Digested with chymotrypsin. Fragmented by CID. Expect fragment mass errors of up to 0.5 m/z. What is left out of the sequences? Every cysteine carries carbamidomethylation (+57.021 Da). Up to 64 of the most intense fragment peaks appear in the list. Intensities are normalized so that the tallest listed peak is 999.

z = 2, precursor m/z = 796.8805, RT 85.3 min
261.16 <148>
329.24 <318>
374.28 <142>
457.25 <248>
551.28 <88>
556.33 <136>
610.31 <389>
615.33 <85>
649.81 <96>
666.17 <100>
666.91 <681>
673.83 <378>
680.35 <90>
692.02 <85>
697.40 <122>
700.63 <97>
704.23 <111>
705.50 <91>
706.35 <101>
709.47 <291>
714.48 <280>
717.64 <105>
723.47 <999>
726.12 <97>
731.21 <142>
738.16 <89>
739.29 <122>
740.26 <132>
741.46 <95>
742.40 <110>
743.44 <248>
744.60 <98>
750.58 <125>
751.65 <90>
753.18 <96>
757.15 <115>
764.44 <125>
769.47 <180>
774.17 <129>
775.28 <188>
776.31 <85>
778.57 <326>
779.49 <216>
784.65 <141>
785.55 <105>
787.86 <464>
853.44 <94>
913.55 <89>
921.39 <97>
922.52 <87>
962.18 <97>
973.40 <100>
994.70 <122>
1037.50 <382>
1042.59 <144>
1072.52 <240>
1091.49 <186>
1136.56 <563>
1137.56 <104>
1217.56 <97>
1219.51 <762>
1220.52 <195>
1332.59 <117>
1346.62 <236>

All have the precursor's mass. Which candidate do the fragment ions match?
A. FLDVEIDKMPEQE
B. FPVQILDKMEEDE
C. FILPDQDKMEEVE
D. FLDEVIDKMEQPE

(C)

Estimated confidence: 98%
Annotation: 764.44 y(6), 1219.51 y(10), 610.31 y(10)^2, 1332.59 y(11), 666.91 y(11)^2, 261.16 b(2), 374.28 b(3), 1217.56 b(10), 1346.62 b(11), 673.83 b(11)^2, 697.40 b(6)-NH3, 723.47 y(12)^2 or b(12)^2, 787.86 precursor-H2O^2, 1220.52 y(10) isotope